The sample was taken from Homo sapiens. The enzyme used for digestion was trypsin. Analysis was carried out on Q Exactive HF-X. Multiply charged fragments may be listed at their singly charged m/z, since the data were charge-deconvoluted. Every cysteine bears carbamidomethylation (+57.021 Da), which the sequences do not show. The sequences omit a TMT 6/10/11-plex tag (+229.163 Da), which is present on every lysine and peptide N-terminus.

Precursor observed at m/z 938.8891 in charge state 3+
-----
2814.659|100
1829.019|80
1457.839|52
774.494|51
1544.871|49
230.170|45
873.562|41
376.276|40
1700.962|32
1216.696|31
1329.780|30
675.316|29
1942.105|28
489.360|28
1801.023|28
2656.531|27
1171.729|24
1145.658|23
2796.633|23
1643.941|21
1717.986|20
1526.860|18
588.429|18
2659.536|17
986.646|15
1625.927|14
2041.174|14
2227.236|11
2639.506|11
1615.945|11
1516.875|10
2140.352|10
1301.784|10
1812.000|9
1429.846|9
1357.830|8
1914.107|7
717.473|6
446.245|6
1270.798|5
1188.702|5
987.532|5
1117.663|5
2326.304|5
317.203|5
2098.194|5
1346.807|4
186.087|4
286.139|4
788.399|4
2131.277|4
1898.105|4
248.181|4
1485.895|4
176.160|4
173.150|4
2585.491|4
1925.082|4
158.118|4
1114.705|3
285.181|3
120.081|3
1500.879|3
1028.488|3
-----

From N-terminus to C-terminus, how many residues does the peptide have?
Residue count: 20.

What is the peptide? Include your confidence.
SENDLKALQSVGQIVGEVLK
Estimated probability: 0.99
Other possibilities: -

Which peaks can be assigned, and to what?
m/z 186.087: internal-GQ
m/z 230.170: whole tag
m/z 286.139: internal-VGE
m/z 317.203: b1
m/z 376.276: y1
m/z 446.245: b2
m/z 489.360: y2
m/z 588.429: y3
m/z 675.316: b4
m/z 717.473: y4
m/z 774.494: y5
m/z 788.399: b5
m/z 873.562: y6
m/z 986.646: y7
m/z 1114.705: y8
m/z 1117.663: a6
m/z 1145.658: b6
m/z 1171.729: y9
m/z 1188.702: a7
m/z 1216.696: b7
m/z 1270.798: y10
m/z 1301.784: a8
m/z 1329.780: b8
m/z 1357.830: y11
m/z 1429.846: a9
m/z 1457.839: b9
m/z 1485.895: y12
m/z 1516.875: a10
m/z 1526.860: b10-H2O
m/z 1544.871: b10
m/z 1615.945: a11
m/z 1625.927: b11-H2O
m/z 1643.941: b11
m/z 1700.962: b12
m/z 1801.023: a13
m/z 1812.000: b13-NH3
m/z 1829.019: b13
m/z 1914.107: a14
m/z 1925.082: b14-NH3
m/z 1942.105: b14
m/z 2041.174: b15
m/z 2098.194: b16
m/z 2140.352: y16
m/z 2227.236: b17
m/z 2326.304: b18
m/z 2814.659: precursor

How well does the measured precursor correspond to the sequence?
Theoretical m/z 938.8896; mass error -0.6 ppm.

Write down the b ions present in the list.
b1, b2, b4, b5, b6, b7, b8, b9, b10, b11, b12, b13, b14, b15, b16, b17 and b18.